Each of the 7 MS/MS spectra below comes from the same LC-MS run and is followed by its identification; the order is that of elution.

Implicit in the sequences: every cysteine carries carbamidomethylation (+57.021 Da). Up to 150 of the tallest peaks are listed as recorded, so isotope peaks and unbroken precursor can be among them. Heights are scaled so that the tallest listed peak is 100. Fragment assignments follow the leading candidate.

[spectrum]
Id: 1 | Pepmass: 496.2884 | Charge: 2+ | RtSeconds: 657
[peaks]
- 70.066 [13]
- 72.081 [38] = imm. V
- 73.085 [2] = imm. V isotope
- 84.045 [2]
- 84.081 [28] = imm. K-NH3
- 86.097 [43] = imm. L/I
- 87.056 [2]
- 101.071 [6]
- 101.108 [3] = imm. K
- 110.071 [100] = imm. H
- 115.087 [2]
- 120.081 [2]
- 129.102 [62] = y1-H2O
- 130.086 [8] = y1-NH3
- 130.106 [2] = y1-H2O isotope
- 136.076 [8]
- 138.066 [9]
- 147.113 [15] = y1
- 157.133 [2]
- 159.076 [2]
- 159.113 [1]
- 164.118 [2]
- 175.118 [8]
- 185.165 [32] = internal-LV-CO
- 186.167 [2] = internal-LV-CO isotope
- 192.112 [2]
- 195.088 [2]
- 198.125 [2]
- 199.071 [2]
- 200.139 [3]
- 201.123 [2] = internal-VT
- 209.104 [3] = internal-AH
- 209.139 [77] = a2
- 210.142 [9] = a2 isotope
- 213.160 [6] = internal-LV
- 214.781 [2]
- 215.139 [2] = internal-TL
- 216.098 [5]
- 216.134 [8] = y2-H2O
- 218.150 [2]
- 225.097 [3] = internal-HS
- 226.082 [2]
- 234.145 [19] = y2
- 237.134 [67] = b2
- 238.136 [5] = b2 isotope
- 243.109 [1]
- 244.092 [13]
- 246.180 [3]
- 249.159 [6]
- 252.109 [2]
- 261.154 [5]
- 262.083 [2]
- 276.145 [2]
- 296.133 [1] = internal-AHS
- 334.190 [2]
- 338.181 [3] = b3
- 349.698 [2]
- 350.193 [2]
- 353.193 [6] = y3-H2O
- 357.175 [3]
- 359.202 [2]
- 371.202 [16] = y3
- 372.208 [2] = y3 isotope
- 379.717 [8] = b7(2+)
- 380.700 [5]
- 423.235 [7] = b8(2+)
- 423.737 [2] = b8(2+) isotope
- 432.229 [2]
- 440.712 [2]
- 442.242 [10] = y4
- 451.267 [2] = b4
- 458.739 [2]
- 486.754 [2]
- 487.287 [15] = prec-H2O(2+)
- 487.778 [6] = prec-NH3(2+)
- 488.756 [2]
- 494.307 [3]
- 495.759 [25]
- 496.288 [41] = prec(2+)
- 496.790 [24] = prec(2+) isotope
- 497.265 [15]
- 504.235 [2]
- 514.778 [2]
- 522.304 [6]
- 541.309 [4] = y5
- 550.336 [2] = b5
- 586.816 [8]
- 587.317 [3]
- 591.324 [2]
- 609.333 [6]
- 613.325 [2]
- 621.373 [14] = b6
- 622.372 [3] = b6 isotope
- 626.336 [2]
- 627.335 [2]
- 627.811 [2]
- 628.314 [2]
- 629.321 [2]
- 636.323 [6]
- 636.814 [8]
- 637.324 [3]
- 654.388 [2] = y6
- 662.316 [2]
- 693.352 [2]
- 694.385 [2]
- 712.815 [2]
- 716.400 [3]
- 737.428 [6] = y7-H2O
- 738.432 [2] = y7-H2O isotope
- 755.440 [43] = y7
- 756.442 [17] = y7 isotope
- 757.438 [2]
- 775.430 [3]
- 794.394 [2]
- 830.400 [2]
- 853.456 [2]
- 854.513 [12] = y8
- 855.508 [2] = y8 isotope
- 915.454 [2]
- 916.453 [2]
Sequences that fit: {"HVTLVAHSK": 0.99}
Modifications: none
Molecular formula: C44H74N14O12
Bonds covered: 8 of 8
Observed mass: 990.562 Da

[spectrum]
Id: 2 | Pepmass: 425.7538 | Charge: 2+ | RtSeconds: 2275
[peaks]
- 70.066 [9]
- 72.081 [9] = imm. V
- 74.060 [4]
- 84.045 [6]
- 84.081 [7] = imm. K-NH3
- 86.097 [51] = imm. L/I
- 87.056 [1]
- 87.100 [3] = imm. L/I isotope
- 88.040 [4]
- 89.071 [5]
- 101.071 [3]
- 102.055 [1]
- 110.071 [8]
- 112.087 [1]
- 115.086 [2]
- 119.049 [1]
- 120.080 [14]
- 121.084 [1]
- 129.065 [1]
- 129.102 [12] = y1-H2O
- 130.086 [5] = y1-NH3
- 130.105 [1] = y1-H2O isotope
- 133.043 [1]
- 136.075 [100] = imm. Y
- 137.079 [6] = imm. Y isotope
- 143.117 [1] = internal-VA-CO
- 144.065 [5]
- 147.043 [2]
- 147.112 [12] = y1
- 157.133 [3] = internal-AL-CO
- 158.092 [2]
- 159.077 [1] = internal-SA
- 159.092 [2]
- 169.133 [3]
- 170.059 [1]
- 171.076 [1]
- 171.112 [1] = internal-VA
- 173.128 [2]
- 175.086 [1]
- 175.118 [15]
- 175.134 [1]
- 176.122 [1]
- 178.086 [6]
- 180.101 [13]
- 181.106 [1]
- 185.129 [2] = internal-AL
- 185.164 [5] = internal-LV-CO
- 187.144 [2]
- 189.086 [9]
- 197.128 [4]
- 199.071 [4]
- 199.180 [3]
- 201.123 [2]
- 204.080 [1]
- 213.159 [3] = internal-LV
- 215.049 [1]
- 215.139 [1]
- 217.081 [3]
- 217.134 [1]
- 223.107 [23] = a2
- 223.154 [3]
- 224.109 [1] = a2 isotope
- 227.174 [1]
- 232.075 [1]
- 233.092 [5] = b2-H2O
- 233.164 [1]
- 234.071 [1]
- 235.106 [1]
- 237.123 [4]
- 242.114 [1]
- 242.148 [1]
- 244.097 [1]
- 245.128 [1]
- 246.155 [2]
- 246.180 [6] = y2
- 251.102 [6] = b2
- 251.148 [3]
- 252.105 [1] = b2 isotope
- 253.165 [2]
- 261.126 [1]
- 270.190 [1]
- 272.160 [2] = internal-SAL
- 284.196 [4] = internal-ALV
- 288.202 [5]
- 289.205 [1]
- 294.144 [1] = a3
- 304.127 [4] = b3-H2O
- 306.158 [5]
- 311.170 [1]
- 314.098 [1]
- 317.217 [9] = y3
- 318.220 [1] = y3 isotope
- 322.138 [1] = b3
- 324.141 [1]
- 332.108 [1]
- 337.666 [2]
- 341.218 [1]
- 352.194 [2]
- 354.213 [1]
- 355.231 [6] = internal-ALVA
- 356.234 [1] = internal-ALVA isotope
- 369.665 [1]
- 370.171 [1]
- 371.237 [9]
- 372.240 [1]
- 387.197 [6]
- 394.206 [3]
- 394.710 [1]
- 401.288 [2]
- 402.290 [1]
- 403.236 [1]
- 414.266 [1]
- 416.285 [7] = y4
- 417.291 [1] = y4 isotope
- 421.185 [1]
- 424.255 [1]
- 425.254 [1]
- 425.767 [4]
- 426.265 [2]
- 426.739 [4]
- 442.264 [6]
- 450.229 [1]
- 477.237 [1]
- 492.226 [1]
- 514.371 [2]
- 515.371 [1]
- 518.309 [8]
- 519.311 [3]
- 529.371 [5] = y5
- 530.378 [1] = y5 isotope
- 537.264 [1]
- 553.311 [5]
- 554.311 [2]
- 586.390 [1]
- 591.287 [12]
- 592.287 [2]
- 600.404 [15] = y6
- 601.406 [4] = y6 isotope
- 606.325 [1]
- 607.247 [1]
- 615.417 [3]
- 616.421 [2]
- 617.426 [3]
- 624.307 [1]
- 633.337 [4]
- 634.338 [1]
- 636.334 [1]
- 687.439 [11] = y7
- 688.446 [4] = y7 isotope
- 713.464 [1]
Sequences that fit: {"YSALVAVK": 0.99}
Modifications: none
Molecular formula: C40H67N9O11
Bonds covered: 7 of 7
Observed mass: 849.493 Da
Likely interfering peptide: IRPADIDADMR (3+), giving y1 175.118, b2 270.190, y2 306.158, y3 421.185, y4 492.226, b5 553.311, y5 607.247

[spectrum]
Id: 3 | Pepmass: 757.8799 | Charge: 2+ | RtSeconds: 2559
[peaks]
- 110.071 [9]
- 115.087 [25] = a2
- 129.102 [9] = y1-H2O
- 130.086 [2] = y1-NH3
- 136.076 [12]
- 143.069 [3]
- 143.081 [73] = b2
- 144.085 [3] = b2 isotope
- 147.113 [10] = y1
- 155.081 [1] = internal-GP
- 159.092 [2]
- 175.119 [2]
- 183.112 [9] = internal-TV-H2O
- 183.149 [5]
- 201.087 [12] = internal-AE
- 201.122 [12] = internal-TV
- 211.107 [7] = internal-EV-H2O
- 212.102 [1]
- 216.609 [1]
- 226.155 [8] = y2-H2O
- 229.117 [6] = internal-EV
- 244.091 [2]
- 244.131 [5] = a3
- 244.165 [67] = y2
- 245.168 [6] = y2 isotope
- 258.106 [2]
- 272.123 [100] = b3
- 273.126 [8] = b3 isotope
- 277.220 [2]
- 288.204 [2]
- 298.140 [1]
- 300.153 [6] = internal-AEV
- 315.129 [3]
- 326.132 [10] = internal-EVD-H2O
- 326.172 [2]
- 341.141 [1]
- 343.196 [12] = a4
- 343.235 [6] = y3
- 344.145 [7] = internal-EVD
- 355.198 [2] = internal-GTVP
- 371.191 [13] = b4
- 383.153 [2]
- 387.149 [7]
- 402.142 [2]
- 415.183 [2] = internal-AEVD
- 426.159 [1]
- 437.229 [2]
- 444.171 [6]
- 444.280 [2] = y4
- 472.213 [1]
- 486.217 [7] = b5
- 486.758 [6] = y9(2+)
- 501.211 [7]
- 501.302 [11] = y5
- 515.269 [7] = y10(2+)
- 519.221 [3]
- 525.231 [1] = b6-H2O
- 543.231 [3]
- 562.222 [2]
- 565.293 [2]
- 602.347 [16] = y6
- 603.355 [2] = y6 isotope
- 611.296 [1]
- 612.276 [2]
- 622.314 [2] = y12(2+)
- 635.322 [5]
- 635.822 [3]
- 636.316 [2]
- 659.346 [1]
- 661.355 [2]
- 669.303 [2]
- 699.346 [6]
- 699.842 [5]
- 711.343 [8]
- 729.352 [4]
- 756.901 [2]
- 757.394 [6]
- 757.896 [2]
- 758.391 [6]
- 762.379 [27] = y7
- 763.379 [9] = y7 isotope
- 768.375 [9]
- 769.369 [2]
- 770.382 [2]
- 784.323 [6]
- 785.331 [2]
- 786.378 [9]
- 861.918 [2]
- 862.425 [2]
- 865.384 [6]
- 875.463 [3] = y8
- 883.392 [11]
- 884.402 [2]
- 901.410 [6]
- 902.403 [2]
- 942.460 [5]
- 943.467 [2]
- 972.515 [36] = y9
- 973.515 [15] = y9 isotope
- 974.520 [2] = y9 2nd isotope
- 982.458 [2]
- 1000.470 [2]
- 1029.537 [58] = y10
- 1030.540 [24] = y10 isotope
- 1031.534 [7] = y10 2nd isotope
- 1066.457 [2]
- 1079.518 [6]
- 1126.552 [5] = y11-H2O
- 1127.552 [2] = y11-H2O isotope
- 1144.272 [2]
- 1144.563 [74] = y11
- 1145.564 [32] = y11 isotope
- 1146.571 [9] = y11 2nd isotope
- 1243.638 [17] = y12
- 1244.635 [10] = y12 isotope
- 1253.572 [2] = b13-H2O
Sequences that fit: {"AAEVDGPICTGTVPK": 0.99}
Modifications: only the fixed ones
Molecular formula: C64H107N17O23S
Bonds covered: 13 of 14
Observed mass: 1513.745 Da

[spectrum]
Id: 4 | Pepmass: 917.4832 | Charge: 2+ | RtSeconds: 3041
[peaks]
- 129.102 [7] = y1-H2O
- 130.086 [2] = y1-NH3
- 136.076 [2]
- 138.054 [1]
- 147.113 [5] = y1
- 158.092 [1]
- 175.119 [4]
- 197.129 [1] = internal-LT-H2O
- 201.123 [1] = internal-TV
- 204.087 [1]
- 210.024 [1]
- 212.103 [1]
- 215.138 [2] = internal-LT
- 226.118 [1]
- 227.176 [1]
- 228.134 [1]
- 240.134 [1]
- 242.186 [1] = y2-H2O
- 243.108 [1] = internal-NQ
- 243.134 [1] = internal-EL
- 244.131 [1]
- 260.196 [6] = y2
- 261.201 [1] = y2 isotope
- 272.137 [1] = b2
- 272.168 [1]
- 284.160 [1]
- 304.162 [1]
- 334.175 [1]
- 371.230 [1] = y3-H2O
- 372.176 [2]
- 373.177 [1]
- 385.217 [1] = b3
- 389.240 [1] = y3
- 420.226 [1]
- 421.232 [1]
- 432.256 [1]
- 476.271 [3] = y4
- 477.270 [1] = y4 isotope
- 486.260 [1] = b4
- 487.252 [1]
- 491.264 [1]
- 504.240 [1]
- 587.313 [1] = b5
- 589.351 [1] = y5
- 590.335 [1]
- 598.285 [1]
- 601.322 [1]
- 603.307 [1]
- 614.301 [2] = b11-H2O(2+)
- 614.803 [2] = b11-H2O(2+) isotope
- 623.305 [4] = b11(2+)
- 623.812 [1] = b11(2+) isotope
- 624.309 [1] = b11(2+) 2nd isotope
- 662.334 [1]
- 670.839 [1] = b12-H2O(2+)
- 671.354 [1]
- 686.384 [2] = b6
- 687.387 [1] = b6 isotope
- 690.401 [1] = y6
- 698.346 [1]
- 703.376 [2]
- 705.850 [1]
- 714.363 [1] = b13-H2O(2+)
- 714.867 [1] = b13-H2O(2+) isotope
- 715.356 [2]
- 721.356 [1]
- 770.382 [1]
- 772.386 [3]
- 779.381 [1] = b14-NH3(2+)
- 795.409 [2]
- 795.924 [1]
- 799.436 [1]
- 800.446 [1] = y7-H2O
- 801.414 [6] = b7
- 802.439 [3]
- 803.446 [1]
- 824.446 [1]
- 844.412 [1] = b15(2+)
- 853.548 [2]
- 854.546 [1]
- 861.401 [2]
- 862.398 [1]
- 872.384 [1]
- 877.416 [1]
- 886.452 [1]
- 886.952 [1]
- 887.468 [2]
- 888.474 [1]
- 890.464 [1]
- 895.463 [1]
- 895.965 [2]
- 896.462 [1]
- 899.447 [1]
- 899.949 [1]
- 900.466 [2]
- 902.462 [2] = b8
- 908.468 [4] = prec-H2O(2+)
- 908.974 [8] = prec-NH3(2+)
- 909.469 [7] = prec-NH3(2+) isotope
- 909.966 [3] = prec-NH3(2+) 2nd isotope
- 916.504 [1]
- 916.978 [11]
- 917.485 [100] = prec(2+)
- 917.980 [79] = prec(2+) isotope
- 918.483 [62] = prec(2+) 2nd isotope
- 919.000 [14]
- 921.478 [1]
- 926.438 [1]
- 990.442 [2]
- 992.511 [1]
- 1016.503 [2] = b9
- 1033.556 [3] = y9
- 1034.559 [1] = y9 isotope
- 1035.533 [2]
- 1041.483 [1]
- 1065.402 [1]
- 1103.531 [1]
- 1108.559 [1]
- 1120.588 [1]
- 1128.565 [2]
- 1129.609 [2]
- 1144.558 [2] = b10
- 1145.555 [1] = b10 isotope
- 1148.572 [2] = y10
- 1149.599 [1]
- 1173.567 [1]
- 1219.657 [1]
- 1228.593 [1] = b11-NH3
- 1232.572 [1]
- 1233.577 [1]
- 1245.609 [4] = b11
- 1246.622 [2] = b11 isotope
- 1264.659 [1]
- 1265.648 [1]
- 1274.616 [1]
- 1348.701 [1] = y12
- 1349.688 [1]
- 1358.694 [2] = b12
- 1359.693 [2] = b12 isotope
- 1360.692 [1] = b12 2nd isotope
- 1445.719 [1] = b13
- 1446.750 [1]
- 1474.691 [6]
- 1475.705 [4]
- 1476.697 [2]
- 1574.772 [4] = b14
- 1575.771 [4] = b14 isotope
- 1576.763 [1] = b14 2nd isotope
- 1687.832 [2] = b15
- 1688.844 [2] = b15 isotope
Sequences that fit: {"RDLTTVDTNQTLSELK": 0.99}
Modifications: none
Molecular formula: C76H132N22O30
Bonds covered: 14 of 15
Observed mass: 1832.952 Da

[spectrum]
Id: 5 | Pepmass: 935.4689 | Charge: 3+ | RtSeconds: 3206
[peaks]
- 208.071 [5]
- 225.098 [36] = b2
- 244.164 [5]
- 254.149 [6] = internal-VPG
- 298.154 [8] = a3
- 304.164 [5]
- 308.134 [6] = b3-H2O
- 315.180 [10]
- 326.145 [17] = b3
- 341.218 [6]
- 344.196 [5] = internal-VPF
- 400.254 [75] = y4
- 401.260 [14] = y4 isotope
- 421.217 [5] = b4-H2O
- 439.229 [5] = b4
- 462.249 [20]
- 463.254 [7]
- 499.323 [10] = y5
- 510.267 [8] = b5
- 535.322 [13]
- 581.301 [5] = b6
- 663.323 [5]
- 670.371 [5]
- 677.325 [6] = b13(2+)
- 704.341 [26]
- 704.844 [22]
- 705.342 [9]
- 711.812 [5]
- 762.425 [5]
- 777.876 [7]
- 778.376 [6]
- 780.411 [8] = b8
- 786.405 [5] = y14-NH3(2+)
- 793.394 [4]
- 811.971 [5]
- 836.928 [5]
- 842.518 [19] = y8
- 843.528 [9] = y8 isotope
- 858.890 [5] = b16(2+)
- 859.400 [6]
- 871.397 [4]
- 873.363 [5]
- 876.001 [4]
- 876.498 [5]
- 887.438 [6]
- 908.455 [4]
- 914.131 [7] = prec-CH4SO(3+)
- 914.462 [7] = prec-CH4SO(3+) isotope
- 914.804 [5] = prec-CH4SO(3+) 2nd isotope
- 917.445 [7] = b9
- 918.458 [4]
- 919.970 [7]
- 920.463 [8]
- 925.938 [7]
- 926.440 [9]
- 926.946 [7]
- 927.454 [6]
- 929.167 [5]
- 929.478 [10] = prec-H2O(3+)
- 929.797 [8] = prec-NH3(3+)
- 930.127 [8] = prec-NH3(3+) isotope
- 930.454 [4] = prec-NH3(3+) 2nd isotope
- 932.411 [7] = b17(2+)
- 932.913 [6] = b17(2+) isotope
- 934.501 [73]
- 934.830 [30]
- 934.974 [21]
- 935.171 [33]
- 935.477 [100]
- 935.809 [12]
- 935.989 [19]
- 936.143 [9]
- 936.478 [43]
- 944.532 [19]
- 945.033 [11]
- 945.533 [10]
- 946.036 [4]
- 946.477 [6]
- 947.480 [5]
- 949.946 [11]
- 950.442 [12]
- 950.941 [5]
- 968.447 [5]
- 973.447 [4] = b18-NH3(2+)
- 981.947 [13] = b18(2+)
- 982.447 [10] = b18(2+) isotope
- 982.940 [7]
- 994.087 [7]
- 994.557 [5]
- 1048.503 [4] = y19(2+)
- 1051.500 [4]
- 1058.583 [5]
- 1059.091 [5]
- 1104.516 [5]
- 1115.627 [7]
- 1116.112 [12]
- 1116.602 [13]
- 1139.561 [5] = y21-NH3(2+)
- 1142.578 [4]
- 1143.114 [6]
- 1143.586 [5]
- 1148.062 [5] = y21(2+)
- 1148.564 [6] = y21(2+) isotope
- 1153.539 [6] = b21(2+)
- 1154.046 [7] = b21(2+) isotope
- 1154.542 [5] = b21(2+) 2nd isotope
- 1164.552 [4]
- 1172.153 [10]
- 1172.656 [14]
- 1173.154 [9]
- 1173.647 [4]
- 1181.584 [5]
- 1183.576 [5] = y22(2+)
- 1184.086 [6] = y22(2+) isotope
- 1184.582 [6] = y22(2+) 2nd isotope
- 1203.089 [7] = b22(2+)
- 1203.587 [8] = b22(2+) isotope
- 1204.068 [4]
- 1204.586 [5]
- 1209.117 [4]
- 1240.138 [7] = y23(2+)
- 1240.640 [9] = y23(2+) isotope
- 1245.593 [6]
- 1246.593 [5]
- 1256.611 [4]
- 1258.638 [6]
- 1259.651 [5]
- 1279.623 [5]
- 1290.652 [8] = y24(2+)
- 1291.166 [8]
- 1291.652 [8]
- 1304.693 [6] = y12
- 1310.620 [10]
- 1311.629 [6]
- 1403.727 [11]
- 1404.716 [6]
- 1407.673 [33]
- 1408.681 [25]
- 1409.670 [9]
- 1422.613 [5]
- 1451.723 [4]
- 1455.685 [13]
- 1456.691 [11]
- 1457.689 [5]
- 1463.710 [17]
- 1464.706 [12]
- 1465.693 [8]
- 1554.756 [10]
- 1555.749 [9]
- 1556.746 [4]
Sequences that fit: {"SHTLAAQAHQNGHFTDM[+15.9949]VPFVVPGVK": 0.99}
Modifications: oxidation on M17
Molecular formula: C125H190N36O36S
Bonds covered: 15 of 25
Observed mass: 2803.385 Da

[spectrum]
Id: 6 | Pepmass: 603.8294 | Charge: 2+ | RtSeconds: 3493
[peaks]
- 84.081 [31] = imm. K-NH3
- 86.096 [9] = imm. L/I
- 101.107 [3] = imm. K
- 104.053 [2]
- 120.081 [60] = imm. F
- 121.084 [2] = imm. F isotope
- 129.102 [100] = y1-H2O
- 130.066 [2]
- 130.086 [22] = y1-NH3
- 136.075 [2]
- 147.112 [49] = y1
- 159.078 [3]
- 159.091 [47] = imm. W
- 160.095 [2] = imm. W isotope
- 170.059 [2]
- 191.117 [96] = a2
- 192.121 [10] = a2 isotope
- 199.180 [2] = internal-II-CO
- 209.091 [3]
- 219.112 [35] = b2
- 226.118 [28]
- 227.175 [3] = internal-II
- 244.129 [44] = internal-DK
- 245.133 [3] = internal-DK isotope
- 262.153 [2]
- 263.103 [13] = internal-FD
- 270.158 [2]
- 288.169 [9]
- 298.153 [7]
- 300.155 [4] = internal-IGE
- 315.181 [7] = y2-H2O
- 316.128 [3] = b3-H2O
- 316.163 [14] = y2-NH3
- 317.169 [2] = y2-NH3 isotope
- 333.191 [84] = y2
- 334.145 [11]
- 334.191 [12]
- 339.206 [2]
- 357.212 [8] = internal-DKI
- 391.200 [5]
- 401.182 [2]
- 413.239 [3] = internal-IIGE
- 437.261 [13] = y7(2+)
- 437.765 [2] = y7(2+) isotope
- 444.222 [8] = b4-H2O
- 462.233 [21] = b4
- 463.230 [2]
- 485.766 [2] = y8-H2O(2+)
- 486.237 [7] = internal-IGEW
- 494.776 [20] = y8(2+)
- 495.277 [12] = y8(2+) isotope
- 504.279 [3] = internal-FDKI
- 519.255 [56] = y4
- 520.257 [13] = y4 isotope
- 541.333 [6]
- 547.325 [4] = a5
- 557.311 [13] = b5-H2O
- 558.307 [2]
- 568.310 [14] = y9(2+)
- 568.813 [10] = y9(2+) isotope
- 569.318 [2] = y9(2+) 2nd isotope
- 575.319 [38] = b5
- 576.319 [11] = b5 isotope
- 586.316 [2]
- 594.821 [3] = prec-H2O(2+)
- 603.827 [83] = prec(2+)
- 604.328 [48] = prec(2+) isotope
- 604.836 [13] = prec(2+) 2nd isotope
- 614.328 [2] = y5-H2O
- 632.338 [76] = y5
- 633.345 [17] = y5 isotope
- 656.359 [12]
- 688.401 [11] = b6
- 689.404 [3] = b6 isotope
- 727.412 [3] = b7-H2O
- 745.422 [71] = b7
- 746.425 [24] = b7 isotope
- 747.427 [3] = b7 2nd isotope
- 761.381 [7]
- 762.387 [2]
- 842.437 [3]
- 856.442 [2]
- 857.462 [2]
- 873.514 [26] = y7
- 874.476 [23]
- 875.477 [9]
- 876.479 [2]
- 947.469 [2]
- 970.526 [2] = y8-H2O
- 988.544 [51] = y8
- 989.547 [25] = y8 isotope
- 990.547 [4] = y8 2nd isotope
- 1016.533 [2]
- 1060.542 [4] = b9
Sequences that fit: {"AFDKIIGEWK": 0.99}
Modifications: none
Molecular formula: C58H87N13O15
Bonds covered: 9 of 9
Observed mass: 1205.644 Da

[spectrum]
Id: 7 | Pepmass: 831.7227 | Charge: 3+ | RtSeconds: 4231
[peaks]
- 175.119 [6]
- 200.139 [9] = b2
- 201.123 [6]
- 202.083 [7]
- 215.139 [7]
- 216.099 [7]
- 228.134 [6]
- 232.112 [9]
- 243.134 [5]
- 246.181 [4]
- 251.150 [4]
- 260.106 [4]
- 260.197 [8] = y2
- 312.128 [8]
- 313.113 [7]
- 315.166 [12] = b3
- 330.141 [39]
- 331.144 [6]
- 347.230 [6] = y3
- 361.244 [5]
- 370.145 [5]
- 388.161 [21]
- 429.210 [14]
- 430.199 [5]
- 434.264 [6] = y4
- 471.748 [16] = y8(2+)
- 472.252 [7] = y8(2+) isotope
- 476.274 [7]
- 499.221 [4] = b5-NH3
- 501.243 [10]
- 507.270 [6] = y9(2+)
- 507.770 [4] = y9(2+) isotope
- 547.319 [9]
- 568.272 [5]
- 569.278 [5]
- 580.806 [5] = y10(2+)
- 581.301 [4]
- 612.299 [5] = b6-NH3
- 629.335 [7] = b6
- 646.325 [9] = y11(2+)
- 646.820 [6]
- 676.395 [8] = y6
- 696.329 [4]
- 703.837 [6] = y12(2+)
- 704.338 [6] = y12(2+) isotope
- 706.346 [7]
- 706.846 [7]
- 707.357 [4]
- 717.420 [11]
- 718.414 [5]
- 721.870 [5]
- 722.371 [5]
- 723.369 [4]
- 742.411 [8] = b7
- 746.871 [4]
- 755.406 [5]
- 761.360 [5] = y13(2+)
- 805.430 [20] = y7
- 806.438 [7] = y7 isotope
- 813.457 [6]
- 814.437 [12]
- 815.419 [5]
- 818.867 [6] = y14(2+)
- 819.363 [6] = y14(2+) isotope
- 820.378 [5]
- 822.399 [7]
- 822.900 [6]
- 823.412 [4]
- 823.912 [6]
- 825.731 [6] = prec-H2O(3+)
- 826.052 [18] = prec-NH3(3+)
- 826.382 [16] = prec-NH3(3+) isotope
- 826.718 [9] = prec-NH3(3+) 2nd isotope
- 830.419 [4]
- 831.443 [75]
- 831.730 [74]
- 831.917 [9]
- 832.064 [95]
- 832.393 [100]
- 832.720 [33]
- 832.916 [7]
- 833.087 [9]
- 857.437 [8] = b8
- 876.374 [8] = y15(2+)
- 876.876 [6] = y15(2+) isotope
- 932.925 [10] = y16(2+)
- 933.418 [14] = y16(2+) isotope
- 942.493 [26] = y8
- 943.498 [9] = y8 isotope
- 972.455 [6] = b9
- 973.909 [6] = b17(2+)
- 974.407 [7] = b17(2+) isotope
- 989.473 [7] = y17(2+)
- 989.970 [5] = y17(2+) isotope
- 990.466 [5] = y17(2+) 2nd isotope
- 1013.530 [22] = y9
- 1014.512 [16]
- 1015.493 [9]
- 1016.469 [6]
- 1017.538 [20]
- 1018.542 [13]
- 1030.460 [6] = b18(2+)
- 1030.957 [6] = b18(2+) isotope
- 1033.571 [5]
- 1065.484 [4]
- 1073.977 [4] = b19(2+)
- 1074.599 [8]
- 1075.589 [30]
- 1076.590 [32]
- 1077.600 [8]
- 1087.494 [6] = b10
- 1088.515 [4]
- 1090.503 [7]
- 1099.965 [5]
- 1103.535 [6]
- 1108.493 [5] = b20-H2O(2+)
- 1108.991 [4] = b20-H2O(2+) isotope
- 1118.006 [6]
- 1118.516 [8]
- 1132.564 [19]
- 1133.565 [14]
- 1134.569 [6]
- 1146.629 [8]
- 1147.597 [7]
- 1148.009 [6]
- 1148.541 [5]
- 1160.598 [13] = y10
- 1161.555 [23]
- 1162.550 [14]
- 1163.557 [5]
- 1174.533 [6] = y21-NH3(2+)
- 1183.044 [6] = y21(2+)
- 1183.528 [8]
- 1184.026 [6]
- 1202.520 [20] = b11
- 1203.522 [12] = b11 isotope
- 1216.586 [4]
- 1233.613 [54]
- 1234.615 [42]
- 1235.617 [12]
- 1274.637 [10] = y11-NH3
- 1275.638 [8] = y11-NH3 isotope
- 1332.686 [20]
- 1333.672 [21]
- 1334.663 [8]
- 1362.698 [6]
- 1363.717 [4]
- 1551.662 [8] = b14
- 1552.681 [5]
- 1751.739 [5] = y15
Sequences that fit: {"KADSNLLDDDDMFAHEELSSLK": 0.99}
Modifications: none
Molecular formula: C105H165N27O41S
Bonds covered: 19 of 21
Observed mass: 2492.146 Da

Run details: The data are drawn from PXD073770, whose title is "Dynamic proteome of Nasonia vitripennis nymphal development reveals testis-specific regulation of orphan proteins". The sample is from Nasonia vitripennis. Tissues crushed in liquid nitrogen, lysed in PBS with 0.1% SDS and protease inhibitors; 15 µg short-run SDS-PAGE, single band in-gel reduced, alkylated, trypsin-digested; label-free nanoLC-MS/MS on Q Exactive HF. Proteins were digested with trypsin. Analysis was carried out on Q Exactive HF.